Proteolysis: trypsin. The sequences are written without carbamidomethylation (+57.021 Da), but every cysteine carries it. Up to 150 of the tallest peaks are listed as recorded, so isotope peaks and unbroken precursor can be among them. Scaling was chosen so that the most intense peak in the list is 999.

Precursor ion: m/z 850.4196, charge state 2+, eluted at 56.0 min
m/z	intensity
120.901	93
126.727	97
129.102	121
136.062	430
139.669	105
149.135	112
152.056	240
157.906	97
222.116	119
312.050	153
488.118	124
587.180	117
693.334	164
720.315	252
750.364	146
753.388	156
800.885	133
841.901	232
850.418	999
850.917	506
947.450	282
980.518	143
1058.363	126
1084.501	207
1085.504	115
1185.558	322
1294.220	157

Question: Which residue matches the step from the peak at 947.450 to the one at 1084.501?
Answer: A gap of 137.051 fits histidine (H), residue mass 137.059.

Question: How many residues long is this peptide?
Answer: 15 residues.

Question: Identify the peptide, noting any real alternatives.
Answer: {"VTNSITHNISQNEDK": "99%"}

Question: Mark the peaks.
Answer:
  720.315 y6
  947.450 y8
  1084.501 y9
  1185.558 y10
  693.334 y12(2+)
  750.364 y13(2+)
  800.885 y14(2+)
  753.388 b7
  980.518 b9
  129.102 y1-18
  841.901 prec-17(2+)
  850.418 prec(2+)
  850.917 prec(2+) iso1
  1085.504 y9 iso1

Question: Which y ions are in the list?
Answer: y6, y8, y9, y10, y12, y13 and y14.

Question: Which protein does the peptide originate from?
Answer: UPF0478 protein SAV1739 (SAV1739, Q99TC5), residues 100 to 114.

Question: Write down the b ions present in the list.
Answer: b7 and b9.